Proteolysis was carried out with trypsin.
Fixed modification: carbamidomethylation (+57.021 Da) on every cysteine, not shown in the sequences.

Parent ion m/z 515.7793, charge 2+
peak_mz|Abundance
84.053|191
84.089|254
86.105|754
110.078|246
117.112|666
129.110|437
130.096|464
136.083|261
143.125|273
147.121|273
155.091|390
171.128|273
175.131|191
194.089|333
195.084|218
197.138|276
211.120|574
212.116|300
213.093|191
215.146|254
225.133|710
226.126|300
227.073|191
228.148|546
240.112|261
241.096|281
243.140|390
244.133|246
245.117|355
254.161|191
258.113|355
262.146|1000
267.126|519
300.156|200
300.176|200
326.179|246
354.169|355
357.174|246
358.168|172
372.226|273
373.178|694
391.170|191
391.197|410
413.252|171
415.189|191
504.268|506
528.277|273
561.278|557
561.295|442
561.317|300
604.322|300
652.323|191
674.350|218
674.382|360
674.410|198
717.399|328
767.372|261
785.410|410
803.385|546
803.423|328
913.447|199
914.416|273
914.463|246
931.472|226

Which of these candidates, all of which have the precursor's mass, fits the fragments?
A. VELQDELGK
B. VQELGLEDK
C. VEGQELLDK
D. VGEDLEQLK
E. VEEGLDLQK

Candidate B, VQELGLEDK.

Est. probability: 99%
Annotated peaks: y2 +DK at 262.15, y3 +E at 391.17, y4 +L at 504.27, y5 +G at 561.30, y6 +L at 674.38, y7 +E at 803.42, y8 +Q at 931.47, b3 +VQE at 357.17, y2-H2O at 244.13, y2-NH3 at 245.12, y3-H2O at 373.18, y7-H2O at 785.41, y8-H2O at 913.45, y8-NH3 at 914.46, ELG internal at 300.16, LED internal at 358.17, GLED internal at 415.19